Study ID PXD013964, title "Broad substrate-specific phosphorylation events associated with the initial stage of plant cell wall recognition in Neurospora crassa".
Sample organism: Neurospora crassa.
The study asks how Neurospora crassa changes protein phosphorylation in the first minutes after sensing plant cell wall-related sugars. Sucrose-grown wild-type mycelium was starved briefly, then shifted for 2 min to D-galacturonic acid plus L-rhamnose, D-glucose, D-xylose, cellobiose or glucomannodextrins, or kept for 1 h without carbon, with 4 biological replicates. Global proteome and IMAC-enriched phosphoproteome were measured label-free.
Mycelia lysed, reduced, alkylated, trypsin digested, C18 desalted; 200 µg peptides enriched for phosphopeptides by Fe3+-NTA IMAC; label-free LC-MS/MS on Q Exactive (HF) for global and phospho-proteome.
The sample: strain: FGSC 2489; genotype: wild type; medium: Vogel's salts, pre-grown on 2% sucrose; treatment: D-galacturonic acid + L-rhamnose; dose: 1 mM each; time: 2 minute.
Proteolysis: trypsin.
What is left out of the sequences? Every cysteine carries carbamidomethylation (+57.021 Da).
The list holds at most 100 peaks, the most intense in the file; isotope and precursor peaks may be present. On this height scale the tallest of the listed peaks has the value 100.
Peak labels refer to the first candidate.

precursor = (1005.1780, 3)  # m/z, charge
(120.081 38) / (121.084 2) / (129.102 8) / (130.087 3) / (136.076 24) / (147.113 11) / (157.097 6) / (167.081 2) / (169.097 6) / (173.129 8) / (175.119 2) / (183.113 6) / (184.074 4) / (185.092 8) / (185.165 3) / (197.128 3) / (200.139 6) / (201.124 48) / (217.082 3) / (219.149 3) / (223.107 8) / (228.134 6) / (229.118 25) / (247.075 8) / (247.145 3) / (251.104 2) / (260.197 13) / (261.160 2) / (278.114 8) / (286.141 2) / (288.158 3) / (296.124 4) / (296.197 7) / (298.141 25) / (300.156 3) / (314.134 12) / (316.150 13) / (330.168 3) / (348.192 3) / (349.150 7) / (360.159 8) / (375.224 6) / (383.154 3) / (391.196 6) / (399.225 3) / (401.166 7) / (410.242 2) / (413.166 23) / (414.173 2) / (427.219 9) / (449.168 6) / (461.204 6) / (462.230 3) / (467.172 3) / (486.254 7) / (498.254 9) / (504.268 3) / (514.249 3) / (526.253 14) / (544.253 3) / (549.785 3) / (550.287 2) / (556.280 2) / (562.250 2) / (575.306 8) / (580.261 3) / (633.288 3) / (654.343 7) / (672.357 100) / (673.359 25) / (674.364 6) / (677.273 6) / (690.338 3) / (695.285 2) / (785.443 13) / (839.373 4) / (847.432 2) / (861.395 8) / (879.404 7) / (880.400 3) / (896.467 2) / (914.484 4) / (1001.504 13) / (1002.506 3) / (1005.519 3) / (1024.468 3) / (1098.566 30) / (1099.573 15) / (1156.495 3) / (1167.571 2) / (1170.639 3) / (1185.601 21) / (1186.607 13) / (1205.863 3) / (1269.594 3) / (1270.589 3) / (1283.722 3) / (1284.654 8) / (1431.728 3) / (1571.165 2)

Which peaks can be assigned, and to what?
- 120.081: imm(F)
- 121.084: imm(F) isotope
- 129.102: y1-H2O
- 130.087: y1-NH3
- 136.076: imm(Y)
- 147.113: y1
- 157.097: int. SP-CO
- 167.081: int. SP-H2O
- 169.097: int. PA
- 185.092: int. SP
- 200.139: int. NI-CO
- 201.124: a2
- 217.082: int. TD
- 219.149: int. FV-CO
- 223.107: int. SY-CO
- 228.134: int. NI
- 229.118: b2
- 247.145: int. FV
- 251.104: int. SY
- 260.197: y2
- 261.160: int. LF
- 278.114: int. YN
- 288.158: y5(2+)
- 296.124: int. PSE-H2O
- 298.141: b3-H2O
- 300.156: int. DLA
- 314.134: int. PSE
- 316.150: b3
- 330.168: int. TDL
- 348.192: int. LAY
- 349.150: int. AYN
- 375.224: y3
- 391.196: int. YNI
- 401.166: int. SPSE
- 413.166: int. PAED
- 414.173: int. PAED isotope
- 427.219: int. PSEI
- 461.204: b4-H2O
- 486.254: y4-H2O
- 504.268: y4
- 526.253: int. PAEDL
- 549.785: y10(2+)
- 550.287: y10(2+) isotope
- 562.250: b5-H2O
- 575.306: y5
- 580.261: b5
- 654.343: y6-H2O
- 672.357: y6
- 673.359: y6 isotope
- 674.364: y6 2nd isotope
- 677.273: b6-H2O
- 695.285: b6
- 785.443: y7
- 861.395: b8-H2O
- 879.404: b8
- 880.400: b8 isotope
- 896.467: y8-H2O
- 914.484: y8
- 1001.504: y9
- 1002.506: y9 isotope
- 1024.468: b9-H2O
- 1098.566: y10
- 1099.573: y10 isotope
- 1156.495: b10
- 1167.571: y11-H2O
- 1185.601: y11
- 1186.607: y11 isotope
- 1269.594: b11
- 1270.589: b11 isotope
- 1284.654: y12
- 1431.728: y13

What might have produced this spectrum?
  DLSYTDLAYNIISLFVSPSEIPAEDLK (near certain)

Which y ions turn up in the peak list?
y1, y2, y3, y4, y5, y6, y7, y8, y9, y10, y11, y12 and y13.